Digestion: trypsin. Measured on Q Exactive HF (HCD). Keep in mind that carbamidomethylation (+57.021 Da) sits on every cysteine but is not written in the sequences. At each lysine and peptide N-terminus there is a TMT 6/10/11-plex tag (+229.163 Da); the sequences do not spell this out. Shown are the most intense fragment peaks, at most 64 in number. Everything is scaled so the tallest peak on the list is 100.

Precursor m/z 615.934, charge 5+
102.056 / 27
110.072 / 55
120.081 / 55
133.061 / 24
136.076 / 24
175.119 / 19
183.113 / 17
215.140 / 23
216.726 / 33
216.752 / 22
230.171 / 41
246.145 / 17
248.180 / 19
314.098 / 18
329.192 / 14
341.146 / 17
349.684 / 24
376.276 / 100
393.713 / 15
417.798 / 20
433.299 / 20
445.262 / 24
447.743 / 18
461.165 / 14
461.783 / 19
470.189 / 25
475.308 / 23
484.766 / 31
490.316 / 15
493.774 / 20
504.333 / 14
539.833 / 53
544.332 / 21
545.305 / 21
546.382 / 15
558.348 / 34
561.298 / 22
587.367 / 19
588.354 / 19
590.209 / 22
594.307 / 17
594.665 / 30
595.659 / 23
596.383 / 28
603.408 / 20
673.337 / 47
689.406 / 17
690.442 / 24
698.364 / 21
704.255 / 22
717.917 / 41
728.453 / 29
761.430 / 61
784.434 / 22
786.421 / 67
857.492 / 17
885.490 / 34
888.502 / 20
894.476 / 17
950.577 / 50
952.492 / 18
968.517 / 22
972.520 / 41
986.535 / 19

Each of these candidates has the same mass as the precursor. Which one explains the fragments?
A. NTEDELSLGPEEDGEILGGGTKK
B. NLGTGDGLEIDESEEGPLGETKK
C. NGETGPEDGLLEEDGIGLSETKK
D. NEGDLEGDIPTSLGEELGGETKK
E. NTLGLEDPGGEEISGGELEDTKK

E = NTLGLEDPGGEEISGGELEDTKK.

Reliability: secure
Peak assignments: y1 376.276, y10++ 761.430, y5++ 539.833, y9++ 717.917, b7 972.520, whole tag 230.171, b3 558.348, b5 728.453, imm E 102.056, int(PGGEE) 470.189, b2 445.262, y4++ 475.308, y3++ 417.798, y6-H2O++ 587.367, int(PGGE) 341.146, b6 857.492, y8++ 689.406